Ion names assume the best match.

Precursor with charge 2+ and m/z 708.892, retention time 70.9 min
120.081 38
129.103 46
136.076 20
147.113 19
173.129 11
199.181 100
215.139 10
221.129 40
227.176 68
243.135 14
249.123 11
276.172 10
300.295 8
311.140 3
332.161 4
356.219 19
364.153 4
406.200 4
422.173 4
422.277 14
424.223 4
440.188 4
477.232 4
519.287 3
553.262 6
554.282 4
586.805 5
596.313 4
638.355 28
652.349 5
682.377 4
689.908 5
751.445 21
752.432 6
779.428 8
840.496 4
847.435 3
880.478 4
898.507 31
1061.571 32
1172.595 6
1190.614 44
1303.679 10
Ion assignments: 147.113 y1; 422.277 y3; 638.355 y5; 751.445 y6; 898.507 y7; 1061.571 y8; 1190.614 y9; 652.349 y10++; 227.176 b2; 356.219 b3; 519.287 b4; 129.103 y1-H2O; 1172.595 y9-H2O; 586.805 y9-H2O++; 199.181 a2; 215.139 int. LE-CO; 243.135 int. LE; 276.172 int. FK; 311.140 int. YF; 364.153 int. SEF; 406.200 int. LEY; 424.223 int. YFI; 120.081 F immonium; 136.076 Y immonium
Likeliest peptide: ILEYFISEFKK (99%)
PTMs: none
Molecular formula: C70H105N13O18
Bond coverage: 8 of 10
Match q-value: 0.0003
Source protein: Heat shock protein 70 (PF3D7_1134000, Q8II24)
Residues: 270-280
Order not fixed by the main ion series: S7-E8, F9-K10

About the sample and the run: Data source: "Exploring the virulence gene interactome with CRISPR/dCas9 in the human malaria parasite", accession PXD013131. The specimen is from Plasmodium falciparum 3D7. Recorded for this sample: strain: 3D7. Protease: trypsin. Data were collected with HCD fragmentation on Q Exactive HF-X.